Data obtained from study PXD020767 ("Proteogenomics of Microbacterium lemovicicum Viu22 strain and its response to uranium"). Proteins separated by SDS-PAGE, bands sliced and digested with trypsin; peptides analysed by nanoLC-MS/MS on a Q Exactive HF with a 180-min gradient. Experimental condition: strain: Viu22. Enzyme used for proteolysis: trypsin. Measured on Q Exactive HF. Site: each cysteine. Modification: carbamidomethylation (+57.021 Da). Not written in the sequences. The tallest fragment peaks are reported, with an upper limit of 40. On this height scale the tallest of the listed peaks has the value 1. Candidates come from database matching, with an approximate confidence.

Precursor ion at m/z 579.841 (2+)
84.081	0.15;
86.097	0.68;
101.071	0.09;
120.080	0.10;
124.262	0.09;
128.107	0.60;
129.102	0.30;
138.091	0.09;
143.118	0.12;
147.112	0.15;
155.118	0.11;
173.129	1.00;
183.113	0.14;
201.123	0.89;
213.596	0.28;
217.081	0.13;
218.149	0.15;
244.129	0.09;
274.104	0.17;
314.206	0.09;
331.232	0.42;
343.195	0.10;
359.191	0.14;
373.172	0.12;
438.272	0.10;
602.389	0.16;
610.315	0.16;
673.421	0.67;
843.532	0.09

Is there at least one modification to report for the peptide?
No, there is none to report.

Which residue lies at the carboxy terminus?
Lysine (K)

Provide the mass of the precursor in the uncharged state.
1157.667 Da, where the mass equals 2 times (m/z − 1.00728).

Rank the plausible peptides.
VTDGIAATVLAK - very high, 99%

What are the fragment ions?
ion	m/z
y1	147.11
y2	218.15
y3	331.23
y6	602.39
y7	673.42
y9	843.53
b2	201.12
b4	373.17
y1-H2O	129.10
y3-NH3	314.21
b2-H2O	183.11
b7-H2O	610.32
a2	173.13
TD internal	217.08
AAT internal	244.13
TDG internal	274.10
AATV internal	343.20
K-NH3 immonium	84.08
L/I immonium	86.10